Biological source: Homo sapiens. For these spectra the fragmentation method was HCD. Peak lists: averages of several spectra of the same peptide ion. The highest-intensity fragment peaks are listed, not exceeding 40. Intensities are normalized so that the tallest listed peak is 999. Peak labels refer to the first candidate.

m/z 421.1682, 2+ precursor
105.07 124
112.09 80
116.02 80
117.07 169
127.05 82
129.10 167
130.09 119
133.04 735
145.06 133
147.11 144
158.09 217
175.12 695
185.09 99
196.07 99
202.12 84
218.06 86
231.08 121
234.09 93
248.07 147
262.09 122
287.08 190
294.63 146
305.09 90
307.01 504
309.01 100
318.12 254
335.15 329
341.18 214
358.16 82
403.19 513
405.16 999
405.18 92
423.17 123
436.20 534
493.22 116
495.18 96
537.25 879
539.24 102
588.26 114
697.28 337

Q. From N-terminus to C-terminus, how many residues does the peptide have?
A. Residues: 7.

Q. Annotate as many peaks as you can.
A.
y4: 537.25
C(cam) immonium: 133.04
y1: 175.12
y3: 436.20
y5: 697.28
y2: 335.15
y2-NH3: 318.12
y1-NH3: 158.09
b3-H2O: 287.08
a2: 117.07
int SC[Carbamidomethyl]: 248.07
b2: 145.06
int C[Carbamidomethyl]T: 262.09
int C[Carbamidomethyl]T-CO: 234.09
b3: 305.09
b2-H2O: 127.05
R-NH3 immonium: 112.09

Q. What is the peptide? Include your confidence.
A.
1. GSC[Carbamidomethyl]TTC[Carbamidomethyl]R | firm

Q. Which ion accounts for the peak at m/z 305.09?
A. Ion b3 is the peak at m/z 305.09: the first 3 residues (GSC), charge 1+.

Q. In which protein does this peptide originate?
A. Small cysteine and glycine repeat-containing protein 2 (SCYGR2, A0A286YFB4), residues 56 to 62; it is shared, with other genes numbering 7.

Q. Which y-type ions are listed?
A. y1, y2, y3, y4 and y5.

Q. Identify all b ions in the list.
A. b2 and b3.